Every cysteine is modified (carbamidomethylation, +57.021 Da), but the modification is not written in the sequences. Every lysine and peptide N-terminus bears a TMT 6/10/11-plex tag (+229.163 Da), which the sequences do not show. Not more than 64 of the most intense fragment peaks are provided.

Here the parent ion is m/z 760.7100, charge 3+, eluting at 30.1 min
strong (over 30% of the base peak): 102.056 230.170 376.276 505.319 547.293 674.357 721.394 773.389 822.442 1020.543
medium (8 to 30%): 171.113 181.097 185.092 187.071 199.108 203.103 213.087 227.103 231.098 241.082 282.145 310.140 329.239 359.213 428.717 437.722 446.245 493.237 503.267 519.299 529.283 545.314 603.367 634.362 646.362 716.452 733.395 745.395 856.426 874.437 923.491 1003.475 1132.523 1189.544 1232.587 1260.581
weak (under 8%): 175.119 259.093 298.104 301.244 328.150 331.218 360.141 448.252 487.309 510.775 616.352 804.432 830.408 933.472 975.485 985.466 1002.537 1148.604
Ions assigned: immonium E 102.056 | internal-TP-CO 171.113 | internal-TP-H2O 181.097 | internal-TT-H2O 185.092 | internal-EG 187.071 | internal-TP 199.108 | internal-TT 203.103 | internal-ET-H2O 213.087 | internal-PE 227.103 | intact tag 230.170 | internal-ET 231.098 | internal-EE-H2O 241.082 | internal-EE 259.093 | internal-TPE-H2O 310.140 | internal-TPE 328.150 | a1 331.218 | b1 359.213 | internal-ETE 360.141 | y1 376.276 | b2 446.245 | y2-H2O 487.309 | y2 505.319 | y7(2+) 510.775 | a3 519.299 | b3-H2O 529.283 | b3 547.293 | y3-H2O 616.352 | y3 634.362 | y4 721.394 | a5 745.395 | b5 773.389 | y5-H2O 804.432 | y5 822.442 | b6-H2O 856.426 | b6 874.437 | y6 923.491 | a7 975.485 | b7-H2O 985.466 | y7-H2O 1002.537 | b7 1003.475 | y7 1020.543 | b8 1132.523 | y9 1148.604 | b9 1189.544 | a10 1232.587 | b10 1260.581
Best candidate: ESTPETEEGAPTTSEEK (0.99)
Modifications: only the fixed ones | Formula: C89[13C]8H156N20[15N]2O40 | Calculated mass: 2279.1058 Da | Precursor error: +1.0 ppm | Share of listed intensity explained: 83% | Organism: Mus musculus | Observed mass: 2279.108 Da | Residues the ladder does not order: P4-E5

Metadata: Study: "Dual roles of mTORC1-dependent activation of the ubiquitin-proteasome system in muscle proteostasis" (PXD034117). Sample source (organism): Mus musculus. The sample: material: skeletal muscle. Proteolysis was carried out with trypsin. For these measurements the instrument was Q Exactive HF.